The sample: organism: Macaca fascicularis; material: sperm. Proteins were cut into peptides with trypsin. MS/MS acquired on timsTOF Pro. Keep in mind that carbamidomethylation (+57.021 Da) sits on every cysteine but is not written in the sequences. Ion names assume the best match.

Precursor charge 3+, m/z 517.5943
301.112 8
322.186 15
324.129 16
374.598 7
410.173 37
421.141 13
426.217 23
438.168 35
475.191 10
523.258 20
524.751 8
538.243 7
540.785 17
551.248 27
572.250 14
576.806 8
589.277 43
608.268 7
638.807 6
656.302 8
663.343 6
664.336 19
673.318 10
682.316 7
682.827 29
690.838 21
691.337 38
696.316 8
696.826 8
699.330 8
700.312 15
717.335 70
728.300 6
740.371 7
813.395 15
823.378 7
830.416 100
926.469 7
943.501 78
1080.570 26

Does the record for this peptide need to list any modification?
The answer is no.

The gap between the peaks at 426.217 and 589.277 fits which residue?
The gap equals 163.060 and corresponds to tyrosine (Y), which has a residue mass of 163.063.

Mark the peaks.
426.217,y3
589.277,y4
717.335,y5
830.416,y6
943.501,y7
1080.570,y8
540.785,y8^2
690.838,y11^2
740.371,y12^2
608.268,b6
572.250,y4-NH3
700.312,y5-NH3
813.395,y6-NH3
926.469,y7-NH3
682.316,y11-NH3^2
301.112,int. NDA
322.186,int. AHL
324.129,int. DAH
438.168,int. NDAH

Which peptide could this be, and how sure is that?
AVNDAHLLQYNHR
Assignment confidence: near certain
Other candidates: n/a